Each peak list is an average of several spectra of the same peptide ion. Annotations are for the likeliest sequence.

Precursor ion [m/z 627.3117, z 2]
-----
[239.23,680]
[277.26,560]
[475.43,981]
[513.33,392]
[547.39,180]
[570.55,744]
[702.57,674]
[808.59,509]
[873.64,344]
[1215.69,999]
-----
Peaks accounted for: 570.55 -> b5-H2O, 239.23 -> y2, 702.57 -> b7, 277.26 -> b2, 873.64 -> b9
Possible identities:
* EFVIVGGGNAAGY, fairly confident
Theoretical neutral mass: 1252.6088 Da
Cleavages seen: 4 of 12

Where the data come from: The sample was obtained from Arabidopsis thaliana. Fragmented by CID. Expect fragment mass errors of up to 0.5 m/z.